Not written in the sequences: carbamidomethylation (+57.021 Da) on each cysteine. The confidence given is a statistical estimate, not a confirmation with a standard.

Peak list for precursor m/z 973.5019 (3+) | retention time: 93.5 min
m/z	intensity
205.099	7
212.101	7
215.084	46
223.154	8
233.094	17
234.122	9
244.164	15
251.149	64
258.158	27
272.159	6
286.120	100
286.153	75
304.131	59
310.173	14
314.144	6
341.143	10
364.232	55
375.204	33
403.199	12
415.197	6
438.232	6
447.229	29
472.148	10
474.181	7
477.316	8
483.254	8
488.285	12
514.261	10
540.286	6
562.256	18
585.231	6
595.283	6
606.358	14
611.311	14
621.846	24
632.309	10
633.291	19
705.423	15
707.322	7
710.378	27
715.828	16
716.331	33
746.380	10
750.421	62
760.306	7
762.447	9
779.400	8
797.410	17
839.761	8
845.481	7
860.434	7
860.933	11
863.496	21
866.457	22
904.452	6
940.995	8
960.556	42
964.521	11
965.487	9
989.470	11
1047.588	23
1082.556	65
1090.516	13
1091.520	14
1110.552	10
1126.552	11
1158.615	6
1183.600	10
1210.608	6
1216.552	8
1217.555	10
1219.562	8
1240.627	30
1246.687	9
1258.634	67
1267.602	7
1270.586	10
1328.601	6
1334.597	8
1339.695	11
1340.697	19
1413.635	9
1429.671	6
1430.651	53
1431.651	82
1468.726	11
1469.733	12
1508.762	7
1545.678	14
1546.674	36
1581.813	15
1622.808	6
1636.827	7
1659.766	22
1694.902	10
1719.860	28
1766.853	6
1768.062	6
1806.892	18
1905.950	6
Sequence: MTAVPSLGQQVSPSSSDAQSPLPLQQHK
Assignment confidence: highly likely, 90%
Chemical formula: C124H204N36O43S | Theoretical neutral mass: 2917.4604 Da | Mass error: +8.0 ppm | Intensity explained: 34% | Backbone bonds with an ion: 13 of 27 | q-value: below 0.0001 | Source protein: Ubiquitin associated protein 2-like (UBAP2L, A0A671VQJ6) | Protein positions: 496-523 | Species: Sparus aurata | Measured neutral mass: 2917.484 Da | Order taken from the database: M1-T2, P5-Q10, S14-D17, A18-Q19, P23-L24, Q25-K28
Assigned peaks:
- 205.099: a2
- 215.084: b2-H2O
- 233.094: b2
- 272.159: internal TAV
- 286.120: b3-H2O
- 304.131: b3
- 314.144: internal GQQ
- 375.204: a4
- 403.199: b4
- 474.181: internal PSSSD
- 483.254: internal PSLGQ
- 540.286: y4
- 611.311: internal PSLGQQ
- 750.421: y6
- 860.434: y16^2
- 860.933: y16^2 13C
- 863.496: y7
- 960.556: y8
- 1047.588: y9
- 1158.615: y10-NH3
- 1246.687: y11
- 1258.634: y24^2
- 1622.808: y15
- 1719.860: y16
- 1806.892: y17
- 1905.950: y18
Likely co-fragmented peptide: LHIIEVGTPPTGNQPFPK (2+), giving y2 244.164, b2 251.149, b3 364.232, b4 477.316, y4 488.285, b5 606.358, b6 705.423, b7 762.447, y10 1082.556, y11 1183.600, y12 1240.627, y13 1339.695, y15 1581.813, y16 1694.902

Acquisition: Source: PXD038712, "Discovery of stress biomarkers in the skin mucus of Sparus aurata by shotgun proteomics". The sample originates from Sparus aurata. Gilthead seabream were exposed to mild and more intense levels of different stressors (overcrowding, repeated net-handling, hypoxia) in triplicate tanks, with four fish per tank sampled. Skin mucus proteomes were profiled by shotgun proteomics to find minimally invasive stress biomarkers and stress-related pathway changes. The sample: material: skin mucus; treatment: hypoxia. Enzyme used for proteolysis: trypsin. The mass spectrometer used for acquisition was Q Exactive.